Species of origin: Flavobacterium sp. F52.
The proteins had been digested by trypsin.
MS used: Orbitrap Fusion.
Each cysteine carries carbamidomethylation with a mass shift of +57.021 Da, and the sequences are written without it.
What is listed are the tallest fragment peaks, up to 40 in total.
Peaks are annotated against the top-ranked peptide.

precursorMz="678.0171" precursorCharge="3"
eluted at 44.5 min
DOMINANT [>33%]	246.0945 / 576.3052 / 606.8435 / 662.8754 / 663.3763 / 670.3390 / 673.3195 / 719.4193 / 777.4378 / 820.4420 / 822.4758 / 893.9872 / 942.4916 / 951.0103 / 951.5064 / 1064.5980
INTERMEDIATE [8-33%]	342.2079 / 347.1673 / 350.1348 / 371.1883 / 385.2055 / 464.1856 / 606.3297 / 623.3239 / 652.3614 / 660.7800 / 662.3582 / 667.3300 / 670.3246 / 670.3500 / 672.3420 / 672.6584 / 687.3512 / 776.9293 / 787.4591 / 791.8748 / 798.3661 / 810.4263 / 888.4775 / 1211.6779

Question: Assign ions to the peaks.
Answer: y5 (652.3614) | y7 (822.4758) | y8 (951.5064) | y9 (1064.5980) | y10 (1211.6779) | y10++ (606.3297) | y11++ (662.8754) | y12++ (719.4193) | y13++ (776.9293) | y14++ (820.4420) | y15++ (893.9872) | y16++ (951.0103) | b2 (246.0945) | y16-NH3++ (942.4916) | parent-NH3+++ (672.3420) | int FSD (350.1348) | y11++ isotope (663.3763)

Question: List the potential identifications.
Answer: MNFSDILFIEGLKDYVK
Confidence in the match: almost certain